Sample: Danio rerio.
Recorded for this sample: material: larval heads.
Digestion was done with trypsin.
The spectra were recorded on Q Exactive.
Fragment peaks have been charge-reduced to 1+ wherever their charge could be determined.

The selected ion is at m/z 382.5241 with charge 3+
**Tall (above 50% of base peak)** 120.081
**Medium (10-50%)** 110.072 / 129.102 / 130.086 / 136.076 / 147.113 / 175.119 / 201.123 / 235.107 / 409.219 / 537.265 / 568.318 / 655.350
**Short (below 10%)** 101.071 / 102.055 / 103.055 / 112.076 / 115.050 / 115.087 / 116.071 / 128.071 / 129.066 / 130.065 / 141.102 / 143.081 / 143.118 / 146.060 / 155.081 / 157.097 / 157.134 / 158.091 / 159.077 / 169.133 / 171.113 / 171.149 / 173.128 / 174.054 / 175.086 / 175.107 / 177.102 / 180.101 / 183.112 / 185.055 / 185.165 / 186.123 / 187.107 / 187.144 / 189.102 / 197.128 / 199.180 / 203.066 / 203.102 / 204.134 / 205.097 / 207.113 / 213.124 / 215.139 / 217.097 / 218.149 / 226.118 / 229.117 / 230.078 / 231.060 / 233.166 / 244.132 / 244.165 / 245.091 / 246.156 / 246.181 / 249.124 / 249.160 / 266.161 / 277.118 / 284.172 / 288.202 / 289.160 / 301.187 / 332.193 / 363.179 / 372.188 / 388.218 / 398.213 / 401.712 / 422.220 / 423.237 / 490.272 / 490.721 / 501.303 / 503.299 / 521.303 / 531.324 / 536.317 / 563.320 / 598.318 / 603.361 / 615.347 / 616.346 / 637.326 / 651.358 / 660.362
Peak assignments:
147.113 → y1
284.172 → y2
398.213 → y3
568.318 → y5
655.350 → y6
401.712 → y7(2+)
229.117 → b2
129.102 → y1-18
130.086 → y1-17
266.161 → y2-18
201.123 → a2
372.188 → int(SGLN)
110.072 → Imm-H
120.081 → Imm-F
Best candidate: LDDFSGLNHK
ID confidence: 99%
Modifications: none
Molecular formula: C50H76N14O17
Precursor mass error: -0.7 ppm
Share of listed intensity explained: 42%
Backbone bonds with an ion: 7 of 9
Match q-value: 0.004
Neutral mass: 1144.550 Da
Residues the ladder does not order: L1-D2, G6-L7